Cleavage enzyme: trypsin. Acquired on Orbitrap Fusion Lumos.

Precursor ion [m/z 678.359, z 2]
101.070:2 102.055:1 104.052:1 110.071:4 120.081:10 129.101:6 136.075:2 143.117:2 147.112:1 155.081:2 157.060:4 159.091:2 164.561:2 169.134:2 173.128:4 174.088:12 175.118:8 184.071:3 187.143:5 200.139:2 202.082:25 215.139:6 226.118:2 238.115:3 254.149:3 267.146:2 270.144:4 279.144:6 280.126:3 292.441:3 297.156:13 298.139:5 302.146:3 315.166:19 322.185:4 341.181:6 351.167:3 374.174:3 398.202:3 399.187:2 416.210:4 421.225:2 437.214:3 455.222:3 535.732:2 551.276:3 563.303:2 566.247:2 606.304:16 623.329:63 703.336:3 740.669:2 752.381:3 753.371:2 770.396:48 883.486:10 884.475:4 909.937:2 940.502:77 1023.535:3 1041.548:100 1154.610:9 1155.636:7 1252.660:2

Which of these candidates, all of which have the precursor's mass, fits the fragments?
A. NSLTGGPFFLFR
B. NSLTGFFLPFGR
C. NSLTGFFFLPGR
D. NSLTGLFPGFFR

D, that is, NSLTGLFPGFFR.

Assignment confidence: confident
Fragment assignments: 120.08 imm(F) | 155.08 PG internal | 174.09 a2 | 175.12 y1 | 184.07 b2-18 | 187.14 LT-28 internal | 202.08 b2 | 215.14 LT internal | 297.16 b3-18 | 298.14 b3-17 | 315.17 b3 | 322.19 y2 | 398.20 b4-18 | 399.19 b4-17 | 416.21 b4 | 455.22 b5-18 | 606.30 y5-17 | 623.33 y5 | 753.37 y6-17 | 770.40 y6 | 883.49 y7 | 940.50 y8 | 1023.54 y9-18 | 1041.55 y9